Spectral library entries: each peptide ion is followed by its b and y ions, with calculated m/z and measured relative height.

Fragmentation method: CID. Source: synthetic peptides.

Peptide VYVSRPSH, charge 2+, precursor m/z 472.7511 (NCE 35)
m/z 156.077, Int. 4 "y1";
m/z 263.139, Int. 49 "b2";
m/z 340.162, Int. 17 "y3";
m/z 341.685, Int. 25 "y6²⁺";
m/z 351.700, Int. 2 "b6²⁺";
m/z 362.207, Int. 6 "b3";
m/z 395.216, Int. 23 "b7²⁺";
m/z 423.217, Int. 23 "y7²⁺";
m/z 449.239, Int. 6 "b4";
m/z 496.263, Int. 4 "y4";
m/z 583.295, Int. 73 "y5";
m/z 605.341, Int. 17 "b5";
m/z 682.363, Int. 100 "y6";
m/z 789.425, Int. 9 "b7";
m/z 845.426, Int. 9 "y7"

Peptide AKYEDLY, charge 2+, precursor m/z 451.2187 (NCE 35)
m/z 182.081, Int. 51 "y1";
m/z 200.139, Int. 12 "b2";
m/z 295.165, Int. 6 "y2";
m/z 304.140, Int. 4 "b5²⁺";
m/z 360.682, Int. 4 "b6²⁺";
m/z 363.203, Int. 2 "b3";
m/z 410.192, Int. 13 "y3";
m/z 415.700, Int. 4 "y6²⁺";
m/z 492.245, Int. 22 "b4";
m/z 539.235, Int. 1 "y4";
m/z 607.272, Int. 7 "b5";
m/z 702.298, Int. 29 "y5";
m/z 720.356, Int. 100 "b6"

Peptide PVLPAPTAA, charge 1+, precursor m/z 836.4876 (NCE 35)
m/z 310.213, Int. 4 "b3";
m/z 359.193, Int. 31 "y4";
m/z 407.265, Int. 1 "b4";
m/z 478.302, Int. 19 "b5";
m/z 527.282, Int. 100 "y6";
m/z 640.366, Int. 21 "y7";
m/z 676.403, Int. 6 "b7";
m/z 747.440, Int. 21 "b8"

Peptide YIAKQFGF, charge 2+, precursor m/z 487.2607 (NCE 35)
m/z 166.086, Int. 6 "y1";
m/z 223.108, Int. 4 "y2";
m/z 277.155, Int. 33 "b2";
m/z 348.192, Int. 4 "b3";
m/z 370.176, Int. 2 "y3";
m/z 404.721, Int. 6 "b7²⁺";
m/z 405.729, Int. 3 "y7²⁺";
m/z 604.345, Int. 2 "b5";
m/z 626.330, Int. 7 "y5";
m/z 697.367, Int. 100 "y6";
m/z 751.414, Int. 5 "b6";
m/z 808.435, Int. 9 "b7";
m/z 810.451, Int. 2 "y7"

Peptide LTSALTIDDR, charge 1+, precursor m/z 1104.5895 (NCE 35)
m/z 373.208, Int. 15 "b4";
m/z 405.173, Int. 45 "y3";
m/z 486.292, Int. 27 "b5";
m/z 518.257, Int. 24 "y4";
m/z 587.340, Int. 25 "b6";
m/z 619.305, Int. 39 "y5";
m/z 700.424, Int. 26 "b7";
m/z 732.389, Int. 49 "y6";
m/z 803.426, Int. 87 "y7";
m/z 815.451, Int. 8 "b8";
m/z 890.458, Int. 100 "y8";
m/z 930.478, Int. 33 "b9";
m/z 991.505, Int. 36 "y9"

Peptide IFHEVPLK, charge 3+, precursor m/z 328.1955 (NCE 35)
m/z 147.113, Int. 2 "y1";
m/z 179.128, Int. 5 "y3²⁺";
m/z 199.613, Int. 1 "b3²⁺";
m/z 228.663, Int. 1 "y4²⁺";
m/z 260.197, Int. 1 "y2";
m/z 264.134, Int. 2 "b4²⁺";
m/z 313.668, Int. 10 "b5²⁺";
m/z 357.250, Int. 23 "y3";
m/z 361.713, Int. 4 "y6²⁺";
m/z 362.195, Int. 6 "b6²⁺";
m/z 398.219, Int. 2 "b3";
m/z 418.737, Int. 1 "b7²⁺";
m/z 435.248, Int. 100 "y7²⁺";
m/z 456.318, Int. 1 "y4";
m/z 527.261, Int. 2 "b4";
m/z 585.361, Int. 2 "y5";
m/z 626.330, Int. 2 "b5"

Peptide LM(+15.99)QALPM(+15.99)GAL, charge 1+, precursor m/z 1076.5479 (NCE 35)
m/z 389.185, Int. 2 "b3";
m/z 460.222, Int. 1 "b4";
m/z 504.249, Int. 100 "y5";
m/z 573.307, Int. 7 "b5";
m/z 617.333, Int. 11 "y6";
m/z 670.359, Int. 1 "b6";
m/z 688.370, Int. 2 "y7";
m/z 816.428, Int. 3 "y8";
m/z 817.395, Int. 4 "b7";
m/z 874.416, Int. 6 "b8";
m/z 945.453, Int. 34 "b9"

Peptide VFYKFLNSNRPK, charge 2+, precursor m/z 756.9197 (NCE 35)
m/z 244.166, Int. 6 "y2";
m/z 247.144, Int. 13 "b2";
m/z 358.196, Int. 3 "y6²⁺";
m/z 399.731, Int. 2 "b6²⁺";
m/z 400.267, Int. 5 "y3";
m/z 410.207, Int. 8 "b3";
m/z 414.738, Int. 3 "y7²⁺";
m/z 488.272, Int. 6 "y8²⁺";
m/z 500.269, Int. 2 "b8²⁺";
m/z 514.310, Int. 11 "y4";
m/z 538.302, Int. 13 "b4";
m/z 552.320, Int. 28 "y9²⁺";
m/z 557.290, Int. 1 "b9²⁺";
m/z 601.342, Int. 23 "y5";
m/z 633.851, Int. 67 "y10²⁺";
m/z 635.341, Int. 18 "b10²⁺";
m/z 683.867, Int. 7 "b11²⁺";
m/z 685.371, Int. 24 "b5";
m/z 707.385, Int. 24 "y11²⁺";
m/z 715.385, Int. 58 "y6";
m/z 798.455, Int. 20 "b6";
m/z 828.469, Int. 49 "y7";
m/z 912.498, Int. 10 "b7";
m/z 975.537, Int. 100 "y8";
m/z 999.530, Int. 4 "b8";
m/z 1103.632, Int. 14 "y9";
m/z 1113.573, Int. 4 "b9";
m/z 1266.695, Int. 10 "y10";
m/z 1269.674, Int. 18 "b10";
m/z 1366.727, Int. 3 "b11"

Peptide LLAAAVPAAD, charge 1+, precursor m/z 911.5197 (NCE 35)
m/z 369.250, Int. 3 "b4";
m/z 373.172, Int. 27 "y4";
m/z 440.287, Int. 11 "b5";
m/z 472.240, Int. 4 "y5";
m/z 539.355, Int. 100 "b6";
m/z 543.277, Int. 3 "y6";
m/z 614.314, Int. 2 "y7";
m/z 636.408, Int. 4 "b7";
m/z 685.352, Int. 5 "y8";
m/z 707.445, Int. 13 "b8";
m/z 778.482, Int. 74 "b9";
m/z 798.436, Int. 4 "y9"